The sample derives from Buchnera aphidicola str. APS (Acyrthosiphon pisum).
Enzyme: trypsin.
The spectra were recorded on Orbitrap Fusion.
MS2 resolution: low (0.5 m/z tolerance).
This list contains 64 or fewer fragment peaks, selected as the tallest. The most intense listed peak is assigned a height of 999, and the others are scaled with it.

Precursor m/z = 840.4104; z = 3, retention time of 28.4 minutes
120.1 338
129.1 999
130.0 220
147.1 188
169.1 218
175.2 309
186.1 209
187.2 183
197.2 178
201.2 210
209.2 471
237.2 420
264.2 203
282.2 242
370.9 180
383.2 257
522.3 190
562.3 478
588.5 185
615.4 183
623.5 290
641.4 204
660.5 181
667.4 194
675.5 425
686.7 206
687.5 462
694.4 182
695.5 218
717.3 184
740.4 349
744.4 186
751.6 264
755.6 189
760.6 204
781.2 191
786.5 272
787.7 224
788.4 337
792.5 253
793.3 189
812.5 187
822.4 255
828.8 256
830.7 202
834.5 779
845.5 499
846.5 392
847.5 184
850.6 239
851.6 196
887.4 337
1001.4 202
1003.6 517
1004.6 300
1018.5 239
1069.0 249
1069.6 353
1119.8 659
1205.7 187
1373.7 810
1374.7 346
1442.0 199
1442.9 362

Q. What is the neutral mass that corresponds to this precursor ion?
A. Result 2518.209 Da; calc: (m/z − 1.00728) × 3.

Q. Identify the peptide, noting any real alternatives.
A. GSHTGSNVFMKPASDGTGIIAGGAMR, high, 99%

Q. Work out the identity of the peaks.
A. {"120.1": "imm F", "175.2": "y1", "264.2": "b3-H2O or b6 2+", "282.2": "b3", "370.9": "b8 2+", "383.2": "b4", "562.3": "y6", "641.4": "b7", "675.5": "y7", "687.5": "y15 2+", "694.4": "y21 3+", "740.4": "b8", "751.6": "y16 2+", "788.4": "y8", "792.5": "y24 3+", "834.5": "precursor-H2O 3+", "845.5": "y9", "887.4": "b9", "1001.4": "b10-NH3", "1003.6": "y11", "1004.6": "y11 13C", "1018.5": "b10", "1069.0": "y22 2+", "1119.8": "y23 2+", "1205.7": "y13", "1373.7": "y15", "1374.7": "y15 13C"}

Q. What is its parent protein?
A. Small ribosomal subunit protein uS5 (rpsE, P57574), residues 88 to 113.

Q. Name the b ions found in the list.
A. b3, b4, b7, b8, b9 and b10.

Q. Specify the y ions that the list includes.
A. y1, y6, y7, y8, y9, y11, y13, y15, y16, y21, y22, y23 and y24.